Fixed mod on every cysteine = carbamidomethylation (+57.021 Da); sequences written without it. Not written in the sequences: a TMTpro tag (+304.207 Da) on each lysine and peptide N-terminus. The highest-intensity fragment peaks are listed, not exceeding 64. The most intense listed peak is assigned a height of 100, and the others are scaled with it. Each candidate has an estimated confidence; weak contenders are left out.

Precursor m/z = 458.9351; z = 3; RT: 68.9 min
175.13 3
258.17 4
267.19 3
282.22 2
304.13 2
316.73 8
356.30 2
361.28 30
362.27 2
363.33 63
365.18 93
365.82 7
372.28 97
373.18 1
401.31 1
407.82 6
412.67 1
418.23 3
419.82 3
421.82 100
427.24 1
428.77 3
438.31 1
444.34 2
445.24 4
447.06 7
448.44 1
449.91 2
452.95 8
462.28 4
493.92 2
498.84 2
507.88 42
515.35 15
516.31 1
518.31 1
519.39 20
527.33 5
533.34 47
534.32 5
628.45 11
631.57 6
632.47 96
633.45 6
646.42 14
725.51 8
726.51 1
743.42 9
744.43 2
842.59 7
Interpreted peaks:
175.13 y1
361.28 y3
462.28 y4
533.34 y5
267.19 y5++
646.42 y6
743.42 y7
372.28 y7++
428.77 y8++
519.39 b2
632.47 b3
842.59 b5
421.82 b5++
507.88 b7++
444.34 y4-H2O
445.24 y4-NH3
515.35 y5-H2O
258.17 y5-H2O++
628.45 y6-H2O
725.51 y7-H2O
363.33 y7-H2O++
419.82 y8-H2O++
527.33 b8-H2O++
452.95 precursor-H2O+++
362.27 y3 iso1
516.31 y5-H2O iso1
534.32 y5 iso1
633.45 b3 iso1
726.51 y7-H2O iso1
744.43 y7 iso1
Plausible peptides: {"VDLPIATGER": 0.99}
Chemical formula: C54[13C]7H104N14[15N]2O19
Calculated monoisotopic mass: 1373.7839 Da
Mass error: -0.3 ppm
Matched intensity: 80%

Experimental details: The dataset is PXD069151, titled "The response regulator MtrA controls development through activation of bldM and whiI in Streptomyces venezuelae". This one is from Streptomyces venezuelae. Conditions of this sample: strain: NRRL B-65442; material: mycelium from agar colonies; time: 5 days; mixed channels: wild type and mtrA deletion, each on MYM agar and R2YE agar; genome: NZ_CP018074.1. The proteins underwent trypsin digestion. Recorded with CID fragmentation (instrument: Orbitrap Eclipse). Fragment masses are of low resolution, good to about 0.5 m/z.